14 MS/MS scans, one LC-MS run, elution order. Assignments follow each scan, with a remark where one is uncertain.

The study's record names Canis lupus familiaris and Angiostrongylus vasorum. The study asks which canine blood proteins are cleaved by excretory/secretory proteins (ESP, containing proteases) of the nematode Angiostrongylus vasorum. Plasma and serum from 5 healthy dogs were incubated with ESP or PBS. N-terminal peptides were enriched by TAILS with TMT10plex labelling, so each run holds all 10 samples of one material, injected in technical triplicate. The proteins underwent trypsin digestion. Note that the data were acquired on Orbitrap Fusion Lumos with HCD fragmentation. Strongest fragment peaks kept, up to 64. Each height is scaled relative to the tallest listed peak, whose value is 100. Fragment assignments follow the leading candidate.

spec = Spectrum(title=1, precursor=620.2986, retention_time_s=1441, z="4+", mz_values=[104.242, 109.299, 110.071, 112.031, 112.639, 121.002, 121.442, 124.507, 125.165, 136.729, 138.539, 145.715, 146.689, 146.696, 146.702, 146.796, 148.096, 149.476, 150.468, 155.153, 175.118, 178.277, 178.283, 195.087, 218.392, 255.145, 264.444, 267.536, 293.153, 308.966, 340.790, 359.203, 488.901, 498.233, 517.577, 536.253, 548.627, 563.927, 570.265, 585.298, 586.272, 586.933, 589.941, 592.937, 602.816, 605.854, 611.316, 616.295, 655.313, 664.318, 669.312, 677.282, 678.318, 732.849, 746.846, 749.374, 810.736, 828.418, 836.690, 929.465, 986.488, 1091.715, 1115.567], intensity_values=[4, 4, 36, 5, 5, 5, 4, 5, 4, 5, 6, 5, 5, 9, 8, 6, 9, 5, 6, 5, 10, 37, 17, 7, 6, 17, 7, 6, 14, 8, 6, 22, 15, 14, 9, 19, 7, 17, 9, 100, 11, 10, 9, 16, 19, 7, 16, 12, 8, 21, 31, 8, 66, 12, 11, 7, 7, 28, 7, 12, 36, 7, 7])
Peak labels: 175.118 is y1, 359.203 is y3, 585.298 is y5, 293.153 is y5++, 828.418 is y8, 929.465 is y9, 986.488 is y10, 586.272 is b11++, 678.318 is b13++, 746.846 is b14++, 498.233 is b14+++, 664.318 is b20+++, 255.145 is y2-NH3, 669.312 is b13-H2O++, 195.087 is int HG, 110.071 is immonium H
ID: LDRDGNARGDTPSHGTGSVPESPR
ID confidence: 0.90
Molecular formula: C99H160N36O39; Precursor error: +0.4 ppm; Backbone bonds with an ion: 9 of 23; Residues whose order the peaks leave open: L1-T11, P12-S13, G17-V19, S22-P23

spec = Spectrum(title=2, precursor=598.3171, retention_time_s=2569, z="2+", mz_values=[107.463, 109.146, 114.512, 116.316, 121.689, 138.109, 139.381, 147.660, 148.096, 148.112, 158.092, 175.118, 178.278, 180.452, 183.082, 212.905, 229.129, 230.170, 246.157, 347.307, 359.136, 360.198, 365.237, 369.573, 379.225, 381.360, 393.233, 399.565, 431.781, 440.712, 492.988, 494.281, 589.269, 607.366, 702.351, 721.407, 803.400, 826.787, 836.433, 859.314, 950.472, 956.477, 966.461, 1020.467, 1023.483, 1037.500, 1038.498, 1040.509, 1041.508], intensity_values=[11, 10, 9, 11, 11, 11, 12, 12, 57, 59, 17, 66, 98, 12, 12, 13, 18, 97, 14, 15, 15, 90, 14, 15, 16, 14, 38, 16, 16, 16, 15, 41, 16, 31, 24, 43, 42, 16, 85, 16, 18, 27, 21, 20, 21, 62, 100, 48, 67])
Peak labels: 175.118 is y1, 246.157 is y2, 360.198 is y3, 589.269 is y5, 702.351 is y6, 803.400 is y7, 393.233 is b1, 494.281 is b2, 607.366 is b3, 721.407 is b4, 836.433 is b5, 950.472 is b6, 158.092 is y1-NH3, 229.129 is y2-NH3, 365.237 is a1, 230.170 is whole tag
ID: [TMT6plex]-YTLNDNAR
ID confidence: 0.99
Molecular formula: C48[13C]4H83N14[15N]O17; Precursor error: +0.0 ppm; Backbone bonds with an ion: 7 of 7; Residues whose order the peaks leave open: none

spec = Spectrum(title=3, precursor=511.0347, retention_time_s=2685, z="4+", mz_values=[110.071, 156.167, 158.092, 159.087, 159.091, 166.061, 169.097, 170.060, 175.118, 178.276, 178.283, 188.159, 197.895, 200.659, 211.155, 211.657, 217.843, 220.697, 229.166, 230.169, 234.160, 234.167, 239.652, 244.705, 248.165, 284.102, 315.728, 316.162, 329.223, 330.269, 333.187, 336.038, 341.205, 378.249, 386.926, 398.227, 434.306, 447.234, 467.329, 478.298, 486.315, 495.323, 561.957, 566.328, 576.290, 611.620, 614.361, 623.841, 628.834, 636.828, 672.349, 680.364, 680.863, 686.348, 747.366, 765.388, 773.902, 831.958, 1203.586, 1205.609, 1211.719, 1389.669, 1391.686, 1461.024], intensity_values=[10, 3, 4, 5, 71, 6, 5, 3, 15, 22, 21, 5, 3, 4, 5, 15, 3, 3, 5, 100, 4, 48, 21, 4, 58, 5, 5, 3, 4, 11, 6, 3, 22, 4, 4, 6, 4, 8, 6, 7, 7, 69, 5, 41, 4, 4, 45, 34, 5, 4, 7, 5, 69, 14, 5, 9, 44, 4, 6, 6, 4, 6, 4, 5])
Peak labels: 175.118 is y1, 333.187 is y3, 614.361 is y6, 486.315 is y7++, 566.328 is y8++, 623.841 is y9++, 680.863 is y10++, 773.902 is y11++, 561.957 is y12+++, 495.323 is b2, 248.165 is b2++, 341.205 is b3++, 398.227 is b4++, 158.092 is y1-NH3, 316.162 is y3-NH3, 672.349 is y10-NH3++, 765.388 is y11-NH3++, 478.298 is b2-NH3, 239.652 is b2-NH3++, 330.269 is a1, 467.329 is a2, 169.097 is int PA, 747.366 is int NDC[Carbamidomethyl]K[TMT6plex], 110.071 is immonium H, 159.091 is immonium W, 230.169 is whole tag
ID: K[TMT6plex]HWNDC[Carbamidomethyl]K[TMT6plex]PALSAR
ID confidence: 0.99
Molecular formula: C84[13C]8H147N25[15N]2O23S; Precursor error: +0.2 ppm; Backbone bonds with an ion: 9 of 12; Residues whose order the peaks leave open: P8-L10, S11-A12

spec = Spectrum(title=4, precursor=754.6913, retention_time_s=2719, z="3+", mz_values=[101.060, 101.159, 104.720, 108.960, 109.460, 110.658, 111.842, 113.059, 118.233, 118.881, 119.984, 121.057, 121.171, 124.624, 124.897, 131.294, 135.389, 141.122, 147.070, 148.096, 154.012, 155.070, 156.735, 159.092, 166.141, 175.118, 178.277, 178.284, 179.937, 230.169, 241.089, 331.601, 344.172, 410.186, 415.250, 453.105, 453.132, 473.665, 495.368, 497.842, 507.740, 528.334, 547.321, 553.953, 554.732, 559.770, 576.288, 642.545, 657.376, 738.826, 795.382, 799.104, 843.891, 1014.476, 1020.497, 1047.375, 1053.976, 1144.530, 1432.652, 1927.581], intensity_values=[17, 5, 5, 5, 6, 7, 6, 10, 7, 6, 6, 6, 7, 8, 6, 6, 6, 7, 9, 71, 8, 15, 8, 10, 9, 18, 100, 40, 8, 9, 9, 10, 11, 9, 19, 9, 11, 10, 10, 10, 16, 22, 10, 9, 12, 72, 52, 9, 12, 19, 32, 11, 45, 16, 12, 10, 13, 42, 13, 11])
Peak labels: 175.118 is y1, 576.288 is y4, 559.770 is y9++, 738.826 is y13++, 415.250 is b2, 528.334 is b3, 657.376 is b4, 1144.530 is b9, 843.891 is b14++, 344.172 is y2-NH3, 1014.476 is y8-NH3, 507.740 is y8-NH3++, 159.092 is immonium W, 230.169 is whole tag
ID: [TMT6plex]-GQLEEGGEDSPSRDSQWR
ID confidence: 0.90
Molecular formula: C90[13C]4H145N28[15N]O36; Precursor error: +0.4 ppm; Backbone bonds with an ion: 7 of 17; Protein match: Serpin family D member 1 (SERPIND1, A0A8I3PPY1); Residues whose order the peaks leave open: G1-Q2, G6-D9, S10-D14, S15-W17

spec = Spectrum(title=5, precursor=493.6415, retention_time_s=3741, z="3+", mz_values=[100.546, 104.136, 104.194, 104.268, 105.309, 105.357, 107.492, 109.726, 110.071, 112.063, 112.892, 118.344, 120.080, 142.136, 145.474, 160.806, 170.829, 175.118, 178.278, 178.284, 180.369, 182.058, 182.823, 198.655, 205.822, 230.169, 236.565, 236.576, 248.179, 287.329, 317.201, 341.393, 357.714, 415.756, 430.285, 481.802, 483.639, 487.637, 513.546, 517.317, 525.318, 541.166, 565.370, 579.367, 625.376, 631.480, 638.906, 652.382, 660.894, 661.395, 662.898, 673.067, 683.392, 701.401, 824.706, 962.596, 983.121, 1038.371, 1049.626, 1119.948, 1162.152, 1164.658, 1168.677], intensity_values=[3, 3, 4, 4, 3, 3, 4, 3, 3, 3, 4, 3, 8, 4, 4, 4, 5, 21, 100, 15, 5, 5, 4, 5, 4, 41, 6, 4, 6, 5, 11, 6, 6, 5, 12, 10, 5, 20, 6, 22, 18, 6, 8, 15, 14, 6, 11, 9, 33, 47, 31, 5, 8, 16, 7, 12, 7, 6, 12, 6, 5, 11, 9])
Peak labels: 175.118 is y1, 962.596 is y6, 481.802 is y6++, 1049.626 is y7, 525.318 is y7++, 317.201 is b1, 430.285 is b2, 517.317 is b3, 701.401 is b5, 579.367 is b7++, 683.392 is b5-H2O, 487.637 is precursor-H2O+++, 120.080 is immonium F, 230.169 is whole tag
ID: [TMT6plex]-SLSPSVK[TMT6plex]FR
ID confidence: 0.99
Molecular formula: C62[13C]8H117N15[15N]2O17; Precursor error: +0.3 ppm; Backbone bonds with an ion: 6 of 8; Protein match: Apoptosis inhibitor of macrophage (CD5L, W8VYQ1); Residues whose order the peaks leave open: P4-S5, V6-K7

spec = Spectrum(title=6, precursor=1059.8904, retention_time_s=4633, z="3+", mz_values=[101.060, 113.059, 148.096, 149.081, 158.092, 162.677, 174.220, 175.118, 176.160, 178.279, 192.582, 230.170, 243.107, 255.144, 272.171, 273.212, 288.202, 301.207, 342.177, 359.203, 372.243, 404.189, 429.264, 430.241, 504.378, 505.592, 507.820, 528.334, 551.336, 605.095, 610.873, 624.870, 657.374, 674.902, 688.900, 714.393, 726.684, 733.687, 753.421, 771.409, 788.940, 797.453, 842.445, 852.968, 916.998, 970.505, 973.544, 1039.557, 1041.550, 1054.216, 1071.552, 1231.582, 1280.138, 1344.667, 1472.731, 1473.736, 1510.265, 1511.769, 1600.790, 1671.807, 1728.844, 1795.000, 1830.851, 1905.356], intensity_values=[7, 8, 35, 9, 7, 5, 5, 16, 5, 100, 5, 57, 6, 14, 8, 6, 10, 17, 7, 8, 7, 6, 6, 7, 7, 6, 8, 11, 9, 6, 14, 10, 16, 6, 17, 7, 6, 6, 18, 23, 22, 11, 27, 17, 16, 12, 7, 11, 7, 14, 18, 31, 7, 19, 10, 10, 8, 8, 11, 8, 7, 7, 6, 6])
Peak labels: 175.118 is y1, 272.171 is y2, 359.203 is y3, 430.241 is y4, 714.393 is y7, 771.409 is y8, 842.445 is y9, 970.505 is y10, 1071.552 is y11, 1231.582 is y12, 1344.667 is y13, 1472.731 is y14, 1600.790 is y15, 1671.807 is y16, 301.207 is b1, 372.243 is b2, 429.264 is b3, 528.334 is b4, 657.374 is b5, 507.820 is b6++, 551.336 is b7++, 624.870 is b8++, 688.900 is b9++, 753.421 is b10++, 788.940 is b11++, 852.968 is b12++, 916.998 is b13++, 973.544 is b14++, 158.092 is y1-NH3, 255.144 is y2-NH3, 342.177 is y3-NH3, 273.212 is a1, 243.107 is int GGQ, 230.170 is whole tag, 1473.736 is y14 isotope
ID: [TMT6plex]-AAGVEK[TMT6plex]SFQEAQQLC[Carbamidomethyl]TQAGGQVASPR at M+1
ID confidence: 0.99
Molecular formula: C129[13C]8H224N38[15N]2O44S; Backbone bonds with an ion: 23 of 25; Protein match: Surfactant protein D (SFTPD, A0A8C0LX87); Residues whose order the peaks leave open: G20-V22

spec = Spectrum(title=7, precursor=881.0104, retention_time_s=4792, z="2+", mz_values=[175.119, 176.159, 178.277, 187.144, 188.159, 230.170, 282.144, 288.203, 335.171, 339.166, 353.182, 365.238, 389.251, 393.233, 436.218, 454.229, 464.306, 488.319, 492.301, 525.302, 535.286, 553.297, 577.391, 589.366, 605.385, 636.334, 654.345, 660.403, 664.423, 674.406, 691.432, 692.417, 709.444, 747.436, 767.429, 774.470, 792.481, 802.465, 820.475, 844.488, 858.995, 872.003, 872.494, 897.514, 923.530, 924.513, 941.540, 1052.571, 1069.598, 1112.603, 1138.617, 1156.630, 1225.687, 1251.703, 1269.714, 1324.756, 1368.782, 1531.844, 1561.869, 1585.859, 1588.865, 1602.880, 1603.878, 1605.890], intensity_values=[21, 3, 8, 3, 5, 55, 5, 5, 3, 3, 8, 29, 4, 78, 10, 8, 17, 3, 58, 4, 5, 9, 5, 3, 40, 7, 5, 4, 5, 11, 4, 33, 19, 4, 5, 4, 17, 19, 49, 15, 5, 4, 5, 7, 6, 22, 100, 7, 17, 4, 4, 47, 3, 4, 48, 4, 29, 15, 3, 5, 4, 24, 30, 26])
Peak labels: 175.119 is y1, 288.203 is y2, 389.251 is y3, 488.319 is y4, 589.366 is y5, 660.403 is y6, 747.436 is y7, 844.488 is y8, 941.540 is y9, 1069.598 is y10, 1156.630 is y11, 1269.714 is y12, 1368.782 is y13, 393.233 is b1, 492.301 is b2, 605.385 is b3, 692.417 is b4, 820.475 is b5, 923.530 is y9-H2O, 924.513 is y9-NH3, 1052.571 is y10-NH3, 1138.617 is y11-H2O, 1251.703 is y12-H2O, 674.406 is b4-H2O, 802.465 is b5-H2O, 365.238 is a1, 464.306 is a2, 577.391 is a3, 664.423 is a4, 792.481 is a5, 872.003 is precursor-H2O++, 872.494 is precursor-NH3++, 282.144 is int PPS, 353.182 is int PPSA, 454.229 is int PPSAT, 553.297 is int PPSATV, 230.170 is whole tag
ID: [TMT6plex]-YVLSQPPSATVTLR
ID confidence: 0.99
Molecular formula: C77[13C]4H134N19[15N]O23; Precursor error: +1.5 ppm; Backbone bonds with an ion: 13 of 13; Residues whose order the peaks leave open: none

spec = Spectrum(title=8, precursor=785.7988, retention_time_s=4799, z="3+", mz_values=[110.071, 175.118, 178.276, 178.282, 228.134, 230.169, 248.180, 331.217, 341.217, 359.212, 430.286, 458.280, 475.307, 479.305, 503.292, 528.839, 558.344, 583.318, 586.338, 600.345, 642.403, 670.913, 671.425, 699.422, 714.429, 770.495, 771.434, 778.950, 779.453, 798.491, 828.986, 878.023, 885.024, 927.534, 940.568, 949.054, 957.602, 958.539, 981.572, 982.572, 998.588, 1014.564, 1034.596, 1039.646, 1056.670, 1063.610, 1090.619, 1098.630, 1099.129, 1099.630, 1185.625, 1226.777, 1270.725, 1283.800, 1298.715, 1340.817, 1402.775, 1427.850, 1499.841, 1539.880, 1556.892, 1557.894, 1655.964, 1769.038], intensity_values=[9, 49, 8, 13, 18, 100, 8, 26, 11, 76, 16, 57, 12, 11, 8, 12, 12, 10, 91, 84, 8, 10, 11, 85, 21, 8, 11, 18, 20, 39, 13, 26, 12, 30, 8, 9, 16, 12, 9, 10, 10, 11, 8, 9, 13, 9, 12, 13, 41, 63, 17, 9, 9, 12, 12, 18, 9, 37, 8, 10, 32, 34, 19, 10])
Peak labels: 175.118 is y1, 1655.964 is y15, 331.217 is b1, 558.344 is b4, 1034.596 is b19++, 110.071 is immonium H, 230.169 is whole tag
ID: [TMT6plex]-TGLGAAAIPHPLAPSQVRTLR
ID confidence: 0.45
Other contenders: [TMT6plex]-LEGEK[TMT6plex]AVLENNLGAAVLR at M+1, 0.10
More than one sequence is compatible with the scan.

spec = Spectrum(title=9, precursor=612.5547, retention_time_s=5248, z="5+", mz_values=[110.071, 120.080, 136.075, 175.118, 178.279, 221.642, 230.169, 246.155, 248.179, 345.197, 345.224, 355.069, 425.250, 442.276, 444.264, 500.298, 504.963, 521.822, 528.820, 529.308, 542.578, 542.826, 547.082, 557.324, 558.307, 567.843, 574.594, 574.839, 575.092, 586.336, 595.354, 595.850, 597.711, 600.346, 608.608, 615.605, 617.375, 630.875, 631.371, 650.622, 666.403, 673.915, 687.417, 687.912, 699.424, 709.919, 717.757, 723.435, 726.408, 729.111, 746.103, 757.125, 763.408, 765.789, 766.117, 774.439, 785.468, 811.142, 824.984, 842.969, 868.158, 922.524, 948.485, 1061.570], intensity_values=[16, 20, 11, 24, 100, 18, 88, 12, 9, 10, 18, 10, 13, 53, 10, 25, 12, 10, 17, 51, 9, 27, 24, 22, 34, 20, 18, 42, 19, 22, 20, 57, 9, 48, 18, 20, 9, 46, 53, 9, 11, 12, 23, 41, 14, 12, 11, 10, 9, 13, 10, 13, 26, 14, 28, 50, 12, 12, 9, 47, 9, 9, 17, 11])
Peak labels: 175.118 is y1, 246.155 is y2, 345.224 is y3, 442.276 is y4, 221.642 is y4++, 529.308 is y5, 600.346 is y6, 763.408 is y7, 948.485 is y9, 1061.570 is y10, 709.919 is y11++, 774.439 is y12++, 842.969 is y13++, 345.197 is b1, 444.264 is b2, 558.307 is b3, 595.850 is b6++, 631.371 is b7++, 687.912 is b8++, 723.435 is b13+++, 766.117 is b14+++, 425.250 is y4-NH3, 110.071 is immonium H, 120.080 is immonium F, 136.075 is immonium Y, 230.169 is whole tag
ID: [TMT6plex]-N[Deamidated]VNFQK[TMT6plex]AIHEK[TMT6plex]LGQYASPVAR
ID confidence: 0.98
Molecular formula: C130[13C]12H227N34[15N]3O37; Precursor error: +1.3 ppm; Backbone bonds with an ion: 18 of 20; Residues whose order the peaks leave open: F4-K6

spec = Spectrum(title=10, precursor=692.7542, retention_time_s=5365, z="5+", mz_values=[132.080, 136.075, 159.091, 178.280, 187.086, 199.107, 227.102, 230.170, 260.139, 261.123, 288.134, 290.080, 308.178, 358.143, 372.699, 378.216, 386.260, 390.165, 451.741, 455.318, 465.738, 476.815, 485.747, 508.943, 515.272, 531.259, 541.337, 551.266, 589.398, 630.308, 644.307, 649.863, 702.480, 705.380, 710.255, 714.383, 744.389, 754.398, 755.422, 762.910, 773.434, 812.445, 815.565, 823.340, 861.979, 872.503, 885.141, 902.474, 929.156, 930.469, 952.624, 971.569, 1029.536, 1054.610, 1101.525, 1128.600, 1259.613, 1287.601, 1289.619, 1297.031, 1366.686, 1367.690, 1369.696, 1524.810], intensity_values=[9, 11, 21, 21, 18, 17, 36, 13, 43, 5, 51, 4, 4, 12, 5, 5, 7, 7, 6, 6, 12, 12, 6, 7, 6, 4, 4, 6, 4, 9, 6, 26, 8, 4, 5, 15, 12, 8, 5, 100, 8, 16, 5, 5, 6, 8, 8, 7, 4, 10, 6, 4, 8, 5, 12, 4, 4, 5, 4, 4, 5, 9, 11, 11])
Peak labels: 589.398 is y3, 702.480 is y4, 815.565 is y5, 952.624 is y6, 476.815 is y6++, 541.337 is y7++, 649.863 is y9++, 714.383 is y10++, 1524.810 is y11, 762.910 is y11++, 508.943 is y11+++, 812.445 is y12++, 861.979 is y13++, 288.134 is b2, 705.380 is y10-H2O++, 754.398 is y11-NH3++, 260.139 is a2, 199.107 is int PE-CO, 227.102 is int PE, 261.123 is int YP, 290.080 is int C[Carbamidomethyl]E, 358.143 is int PEM, 390.165 is int YPE, 455.318 is int PK[TMT6plex], 710.255 is int PEGC[Carbamidomethyl]EH, 744.389 is int PK[TMT6plex]C[Carbamidomethyl]E, 930.469 is int PK[TMT6plex]C[Carbamidomethyl]EW, 1029.536 is int PK[TMT6plex]C[Carbamidomethyl]EWV, 136.075 is immonium Y, 159.091 is immonium W, 230.170 is whole tag
ID: TWYPEMPK[TMT6plex]C[Carbamidomethyl]EWVVPEGC[Carbamidomethyl]EHILK[TMT6plex]GR
ID confidence: 0.90
Molecular formula: C151[13C]8H241N37[15N]2O41S3; Precursor error: +0.1 ppm; Backbone bonds with an ion: 11 of 23; Protein match: Complement component 4 binding protein alpha (LOC100855476, A0A8C0YYV5); Residues whose order the peaks leave open: T1-W2, Y3-W11, G16-C17, K22-R24

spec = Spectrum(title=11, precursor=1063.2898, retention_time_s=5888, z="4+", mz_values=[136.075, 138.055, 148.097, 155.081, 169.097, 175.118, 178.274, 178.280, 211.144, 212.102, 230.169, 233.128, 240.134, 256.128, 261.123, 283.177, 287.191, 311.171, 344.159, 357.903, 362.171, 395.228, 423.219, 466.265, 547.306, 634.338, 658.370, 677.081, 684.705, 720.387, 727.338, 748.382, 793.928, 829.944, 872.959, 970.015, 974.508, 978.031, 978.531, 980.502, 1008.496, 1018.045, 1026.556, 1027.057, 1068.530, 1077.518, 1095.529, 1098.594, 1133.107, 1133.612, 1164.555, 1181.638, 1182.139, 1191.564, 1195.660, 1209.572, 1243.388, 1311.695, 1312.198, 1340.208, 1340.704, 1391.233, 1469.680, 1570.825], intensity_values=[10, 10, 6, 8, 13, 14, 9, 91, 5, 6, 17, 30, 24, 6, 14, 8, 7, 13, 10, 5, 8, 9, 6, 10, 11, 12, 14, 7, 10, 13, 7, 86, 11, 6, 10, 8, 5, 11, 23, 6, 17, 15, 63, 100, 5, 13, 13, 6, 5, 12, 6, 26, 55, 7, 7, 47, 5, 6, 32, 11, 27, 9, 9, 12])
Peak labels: 175.118 is y1, 658.370 is y5, 793.928 is y13++, 872.959 is y15++, 978.031 is y17++, 1026.556 is y18++, 684.705 is y18+++, 1133.107 is y21++, 1181.638 is y22++, 1311.695 is y24++, 1340.208 is y25++, 287.191 is b1, 547.306 is b3, 634.338 is b4, 748.382 is b5, 1008.496 is b7, 1095.529 is b8, 1209.572 is b9, 1469.680 is b11, 1195.660 is y10-NH3, 1018.045 is y18-NH3++, 1077.518 is b8-H2O, 1191.564 is b9-H2O, 720.387 is a5, 980.502 is a7, 155.081 is int GP, 169.097 is int PA, 211.144 is int PL, 212.102 is int NP, 233.128 is int PY-CO, 240.134 is int PAA, 256.128 is int TGP, 261.123 is int PY, 311.171 is int PAAA, 344.159 is int PYT-H2O, 362.171 is int PYT, 395.228 is int PPLS, 466.265 is int PPLSA, 136.075 is immonium Y, 230.169 is whole tag, 978.531 is y17++ isotope, 1027.057 is y18++ isotope, 1133.612 is y21++ isotope, 1182.139 is y22++ isotope, 1312.198 is y24++ isotope, 1340.704 is y25++ isotope
ID: [TMT6plex]-GPYSNPYSNPYTGPYPAAAPPLSAPNYPTISRPLIC[Carbamidomethyl]R at M+1
ID confidence: 0.99
Molecular formula: C192[13C]4H291N48[15N]O55S; Backbone bonds with an ion: 18 of 36; Protein match: Fibulin-5 (FBLN5, A0A8C0M0J8); Residues whose order the peaks leave open: P2-Y3, P6-Y7, P10-Y11, P14-Y15, P21-L22, S23-A24, P25-R32, P33-C36

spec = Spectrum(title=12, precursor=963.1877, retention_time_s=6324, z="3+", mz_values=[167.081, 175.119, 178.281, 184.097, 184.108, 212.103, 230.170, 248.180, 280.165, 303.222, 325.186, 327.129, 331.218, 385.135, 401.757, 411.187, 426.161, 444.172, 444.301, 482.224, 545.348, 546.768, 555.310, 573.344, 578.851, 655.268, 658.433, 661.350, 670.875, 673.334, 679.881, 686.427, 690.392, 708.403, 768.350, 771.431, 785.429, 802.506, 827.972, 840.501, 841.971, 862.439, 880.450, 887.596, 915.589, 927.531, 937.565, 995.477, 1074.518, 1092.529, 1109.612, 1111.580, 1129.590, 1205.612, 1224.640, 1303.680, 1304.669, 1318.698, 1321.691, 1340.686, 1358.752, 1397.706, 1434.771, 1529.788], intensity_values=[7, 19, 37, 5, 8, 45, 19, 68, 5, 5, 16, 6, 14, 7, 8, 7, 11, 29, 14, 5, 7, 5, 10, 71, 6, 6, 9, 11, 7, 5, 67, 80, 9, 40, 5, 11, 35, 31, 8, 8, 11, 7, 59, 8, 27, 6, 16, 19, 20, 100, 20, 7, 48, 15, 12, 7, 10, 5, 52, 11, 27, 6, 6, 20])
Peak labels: 175.119 is y1, 708.403 is y6, 880.450 is y8, 995.477 is y9, 1092.529 is y10, 546.768 is y10++, 1205.612 is y11, 1318.698 is y12, 1529.788 is y14, 690.392 is y6-H2O, 862.439 is y8-H2O, 1074.518 is y10-H2O, 325.186 is int PNI, 327.129 is int DPN, 385.135 is int PDGD, 444.172 is int PGSSD, 230.170 is whole tag
ID: [TMT6plex]-ARTLEIPGSSDPNIIPDGDFSSLVR at M+2
ID confidence: 0.90
Molecular formula: C123[13C]4H206N33[15N]O42; Backbone bonds with an ion: 8 of 24; Residues whose order the peaks leave open: A1-D11, P12-N13, G18-D19, F20-V24

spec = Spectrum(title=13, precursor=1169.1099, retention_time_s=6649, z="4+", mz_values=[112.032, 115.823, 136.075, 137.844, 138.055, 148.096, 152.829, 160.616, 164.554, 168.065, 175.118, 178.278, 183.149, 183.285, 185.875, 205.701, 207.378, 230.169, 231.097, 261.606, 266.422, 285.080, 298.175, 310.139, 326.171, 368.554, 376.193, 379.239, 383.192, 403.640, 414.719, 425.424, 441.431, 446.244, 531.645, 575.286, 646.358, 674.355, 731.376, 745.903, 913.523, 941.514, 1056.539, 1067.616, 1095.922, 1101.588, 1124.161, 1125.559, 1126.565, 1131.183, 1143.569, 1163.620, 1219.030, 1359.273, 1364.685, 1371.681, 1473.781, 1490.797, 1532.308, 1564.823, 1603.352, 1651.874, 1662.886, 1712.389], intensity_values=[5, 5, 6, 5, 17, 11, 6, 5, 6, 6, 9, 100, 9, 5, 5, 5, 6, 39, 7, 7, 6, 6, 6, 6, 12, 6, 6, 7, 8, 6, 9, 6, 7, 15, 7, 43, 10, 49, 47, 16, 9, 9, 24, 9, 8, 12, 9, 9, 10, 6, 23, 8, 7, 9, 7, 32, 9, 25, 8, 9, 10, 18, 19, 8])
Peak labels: 175.118 is y1, 376.193 is y3, 1490.797 is y11, 745.903 is y11++, 1662.886 is y13, 1603.352 is y24++, 1651.874 is y25++, 1101.588 is y25+++, 446.244 is b2, 575.286 is b3, 674.355 is b4, 731.376 is b5, 941.514 is b7, 1056.539 is b8, 1143.569 is b9, 1371.681 is b11, 1473.781 is y11-NH3, 1125.559 is b9-H2O, 646.358 is a4, 913.523 is a7, 231.097 is int TE, 326.171 is int PLD, 383.192 is int EVGP, 230.169 is whole tag, 1126.565 is b9-H2O isotope
ID: [TMT6plex]-SEEVGPLDSVEPTEEEEN[Deamidated]QVIK[TMT6plex]LTAPVEIGMK[TMT6plex]MNSR
ID confidence: 0.55
Other contenders: [TMT6plex]-SEEVGPLDSVEPTEEEENQ[Deamidated]VIK[TMT6plex]LTAPVEIGMK[TMT6plex]MNSR, 0.20
Same sequence; the site is what is uncertain.

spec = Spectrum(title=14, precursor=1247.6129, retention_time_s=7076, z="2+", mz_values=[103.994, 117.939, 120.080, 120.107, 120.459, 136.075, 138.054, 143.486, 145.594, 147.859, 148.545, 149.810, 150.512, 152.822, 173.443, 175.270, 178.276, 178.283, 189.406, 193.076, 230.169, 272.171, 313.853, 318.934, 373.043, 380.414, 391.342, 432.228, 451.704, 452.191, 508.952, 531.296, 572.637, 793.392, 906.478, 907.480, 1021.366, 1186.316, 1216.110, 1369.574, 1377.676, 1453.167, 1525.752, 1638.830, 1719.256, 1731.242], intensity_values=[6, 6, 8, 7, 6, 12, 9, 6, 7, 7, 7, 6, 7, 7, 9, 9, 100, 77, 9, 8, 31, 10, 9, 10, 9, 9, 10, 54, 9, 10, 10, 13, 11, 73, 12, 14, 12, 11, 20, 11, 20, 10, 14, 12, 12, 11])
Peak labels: 272.171 is y2, 432.228 is b2, 531.296 is b3, 793.392 is b5, 906.478 is b6, 1377.676 is y12-CH4SO, 120.080 is immonium F, 136.075 is immonium Y, 230.169 is whole tag
ID: [TMT6plex]-SDVFDIFPGTYQTVEM[Oxidation]FPR
ID confidence: 0.65
Other contenders: [TMT6plex]-SDVFDIFP[Oxidation]GTYQTVEMFPR, 0.10
Same sequence; the site is what is uncertain.